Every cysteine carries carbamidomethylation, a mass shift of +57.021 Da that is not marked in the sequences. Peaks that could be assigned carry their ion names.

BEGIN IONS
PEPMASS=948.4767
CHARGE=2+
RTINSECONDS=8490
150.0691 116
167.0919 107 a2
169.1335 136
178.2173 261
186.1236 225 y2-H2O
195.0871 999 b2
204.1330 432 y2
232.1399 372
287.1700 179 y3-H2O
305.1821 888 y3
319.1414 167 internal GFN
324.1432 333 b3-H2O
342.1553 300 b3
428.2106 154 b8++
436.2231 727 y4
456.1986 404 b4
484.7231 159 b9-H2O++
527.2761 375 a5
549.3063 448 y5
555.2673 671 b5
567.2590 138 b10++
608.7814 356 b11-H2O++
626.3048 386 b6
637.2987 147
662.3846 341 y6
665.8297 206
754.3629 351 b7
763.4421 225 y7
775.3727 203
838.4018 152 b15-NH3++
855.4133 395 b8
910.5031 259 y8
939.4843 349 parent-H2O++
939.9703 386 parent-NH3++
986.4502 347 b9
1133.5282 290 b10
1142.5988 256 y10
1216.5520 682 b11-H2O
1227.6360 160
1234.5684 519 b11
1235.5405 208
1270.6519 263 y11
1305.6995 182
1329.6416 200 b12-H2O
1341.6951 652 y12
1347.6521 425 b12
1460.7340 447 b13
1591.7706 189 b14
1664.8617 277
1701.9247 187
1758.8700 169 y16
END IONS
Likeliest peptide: HGFNVAQTMFTLLMTGK - 0.99
Modified residues: none | Monoisotopic mass: 1894.9434 Da | Precursor error: -2.4 ppm | Bonds covered: 15 of 16 | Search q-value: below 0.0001 | From protein: Rod cGMP-specific 3',5'-cyclic phosphodiesterase subunit beta (PDE6B, P35913) | Location: 561-577 | Organism: Homo sapiens | Precursor neutral mass: 1894.939 Da | Order taken from the database: G16-K17

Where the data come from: The analysed material came from Homo sapiens. Protease for the digest: trypsin. Instrument for these spectra: Orbitrap Fusion Lumos.